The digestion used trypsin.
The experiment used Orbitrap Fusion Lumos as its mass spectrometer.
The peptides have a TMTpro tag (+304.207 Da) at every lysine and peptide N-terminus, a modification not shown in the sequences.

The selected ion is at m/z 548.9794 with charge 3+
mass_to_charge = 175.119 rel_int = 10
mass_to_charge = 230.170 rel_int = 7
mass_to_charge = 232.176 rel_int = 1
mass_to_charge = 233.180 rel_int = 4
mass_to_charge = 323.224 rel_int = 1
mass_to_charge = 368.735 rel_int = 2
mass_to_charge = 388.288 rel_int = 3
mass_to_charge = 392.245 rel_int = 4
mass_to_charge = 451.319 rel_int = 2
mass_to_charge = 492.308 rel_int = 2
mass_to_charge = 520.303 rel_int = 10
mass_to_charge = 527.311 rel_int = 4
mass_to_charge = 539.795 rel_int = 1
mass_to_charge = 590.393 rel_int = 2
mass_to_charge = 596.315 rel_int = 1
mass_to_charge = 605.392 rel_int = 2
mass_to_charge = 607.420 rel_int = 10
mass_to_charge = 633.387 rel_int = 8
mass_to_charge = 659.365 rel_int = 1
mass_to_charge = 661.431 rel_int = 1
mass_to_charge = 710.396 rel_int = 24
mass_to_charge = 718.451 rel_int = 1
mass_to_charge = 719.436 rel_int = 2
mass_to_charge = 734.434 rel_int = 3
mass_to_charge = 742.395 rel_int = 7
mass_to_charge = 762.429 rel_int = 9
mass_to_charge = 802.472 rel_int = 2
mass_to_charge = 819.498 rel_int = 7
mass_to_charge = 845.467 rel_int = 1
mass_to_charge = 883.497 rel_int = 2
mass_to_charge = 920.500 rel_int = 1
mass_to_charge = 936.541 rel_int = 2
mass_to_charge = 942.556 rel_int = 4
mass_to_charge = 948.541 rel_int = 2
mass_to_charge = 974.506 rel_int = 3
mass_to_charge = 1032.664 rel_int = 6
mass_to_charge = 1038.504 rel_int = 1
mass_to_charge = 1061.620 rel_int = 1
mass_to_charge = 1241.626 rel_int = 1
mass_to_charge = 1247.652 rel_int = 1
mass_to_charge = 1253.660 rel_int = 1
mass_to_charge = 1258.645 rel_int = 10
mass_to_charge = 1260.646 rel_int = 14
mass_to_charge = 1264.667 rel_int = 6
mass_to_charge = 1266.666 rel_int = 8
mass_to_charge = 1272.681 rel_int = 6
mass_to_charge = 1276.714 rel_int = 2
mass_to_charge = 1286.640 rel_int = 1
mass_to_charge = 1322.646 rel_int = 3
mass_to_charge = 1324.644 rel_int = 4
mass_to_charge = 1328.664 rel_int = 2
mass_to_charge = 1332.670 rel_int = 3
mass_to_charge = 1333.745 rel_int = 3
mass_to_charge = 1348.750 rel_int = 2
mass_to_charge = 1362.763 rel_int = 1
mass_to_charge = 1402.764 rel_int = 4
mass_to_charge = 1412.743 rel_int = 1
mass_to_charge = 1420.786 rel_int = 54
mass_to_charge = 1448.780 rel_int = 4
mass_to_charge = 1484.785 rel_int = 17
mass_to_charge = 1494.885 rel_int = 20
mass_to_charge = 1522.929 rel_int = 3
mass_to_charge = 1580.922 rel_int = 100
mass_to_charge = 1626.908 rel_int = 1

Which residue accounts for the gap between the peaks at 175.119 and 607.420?
The step is 432.301; lysine (K) with a TMTpro tag has residue mass 432.302 and matches it.

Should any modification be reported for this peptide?
Yes. On the peptide: oxidation on M5.

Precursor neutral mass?
The calculation (m/z − 1.00728) × 3 returns 1643.916 Da.

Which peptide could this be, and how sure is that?
SQLEM[Oxidation]EKR - 99%

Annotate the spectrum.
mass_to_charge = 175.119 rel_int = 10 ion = y1
mass_to_charge = 230.170 rel_int = 7 ion = unknown
mass_to_charge = 232.176 rel_int = 1 ion = unknown
mass_to_charge = 233.180 rel_int = 4 ion = unknown
mass_to_charge = 323.224 rel_int = 1 ion = unknown
mass_to_charge = 368.735 rel_int = 2 ion = y3++
mass_to_charge = 388.288 rel_int = 3 ion = unknown
mass_to_charge = 392.245 rel_int = 4 ion = b1
mass_to_charge = 451.319 rel_int = 2 ion = unknown
mass_to_charge = 492.308 rel_int = 2 ion = a2
mass_to_charge = 520.303 rel_int = 10 ion = b2
mass_to_charge = 527.311 rel_int = 4 ion = unknown
mass_to_charge = 539.795 rel_int = 1 ion = unknown
mass_to_charge = 590.393 rel_int = 2 ion = y2-NH3
mass_to_charge = 596.315 rel_int = 1 ion = unknown
mass_to_charge = 605.392 rel_int = 2 ion = a3
mass_to_charge = 607.420 rel_int = 10 ion = y2
mass_to_charge = 633.387 rel_int = 8 ion = b3
mass_to_charge = 659.365 rel_int = 1 ion = unknown
mass_to_charge = 661.431 rel_int = 1 ion = unknown
mass_to_charge = 710.396 rel_int = 24 ion = unknown
mass_to_charge = 718.451 rel_int = 1 ion = y3-H2O
mass_to_charge = 719.436 rel_int = 2 ion = y3-NH3
mass_to_charge = 734.434 rel_int = 3 ion = a4
mass_to_charge = 742.395 rel_int = 7 ion = unknown
mass_to_charge = 762.429 rel_int = 9 ion = b4
mass_to_charge = 802.472 rel_int = 2 ion = unknown
mass_to_charge = 819.498 rel_int = 7 ion = y4-CH4SO
mass_to_charge = 845.467 rel_int = 1 ion = b5-CH4SO
mass_to_charge = 883.497 rel_int = 2 ion = y4
mass_to_charge = 920.500 rel_int = 1 ion = unknown
mass_to_charge = 936.541 rel_int = 2 ion = unknown
mass_to_charge = 942.556 rel_int = 4 ion = unknown
mass_to_charge = 948.541 rel_int = 2 ion = y5-CH4SO
mass_to_charge = 974.506 rel_int = 3 ion = b6-CH4SO
mass_to_charge = 1032.664 rel_int = 6 ion = unknown
mass_to_charge = 1038.504 rel_int = 1 ion = b6
mass_to_charge = 1061.620 rel_int = 1 ion = y6-CH4SO
mass_to_charge = 1241.626 rel_int = 1 ion = unknown
mass_to_charge = 1247.652 rel_int = 1 ion = unknown
mass_to_charge = 1253.660 rel_int = 1 ion = unknown
mass_to_charge = 1258.645 rel_int = 10 ion = unknown
mass_to_charge = 1260.646 rel_int = 14 ion = unknown
mass_to_charge = 1264.667 rel_int = 6 ion = unknown
mass_to_charge = 1266.666 rel_int = 8 ion = unknown
mass_to_charge = 1272.681 rel_int = 6 ion = unknown
mass_to_charge = 1276.714 rel_int = 2 ion = unknown
mass_to_charge = 1286.640 rel_int = 1 ion = unknown
mass_to_charge = 1322.646 rel_int = 3 ion = unknown
mass_to_charge = 1324.644 rel_int = 4 ion = unknown
mass_to_charge = 1328.664 rel_int = 2 ion = unknown
mass_to_charge = 1332.670 rel_int = 3 ion = unknown
mass_to_charge = 1333.745 rel_int = 3 ion = unknown
mass_to_charge = 1348.750 rel_int = 2 ion = unknown
mass_to_charge = 1362.763 rel_int = 1 ion = unknown
mass_to_charge = 1402.764 rel_int = 4 ion = unknown
mass_to_charge = 1412.743 rel_int = 1 ion = unknown
mass_to_charge = 1420.786 rel_int = 54 ion = unknown
mass_to_charge = 1448.780 rel_int = 4 ion = unknown
mass_to_charge = 1484.785 rel_int = 17 ion = unknown
mass_to_charge = 1494.885 rel_int = 20 ion = unknown
mass_to_charge = 1522.929 rel_int = 3 ion = unknown
mass_to_charge = 1580.922 rel_int = 100 ion = unknown
mass_to_charge = 1626.908 rel_int = 1 ion = unknown

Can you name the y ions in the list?
y1, y2, y3 and y4.

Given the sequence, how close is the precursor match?
Computed m/z 548.9793, giving +0.1 ppm error.

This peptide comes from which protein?
Protein phosphatase 1 regulatory subunit 12A (Ppp1r12a, Q9DBR7), residues 977 to 984.

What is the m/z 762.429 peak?
The peak at m/z 762.429 is assigned to b4, which represents the first 4 residues (SQLE), charge 1+.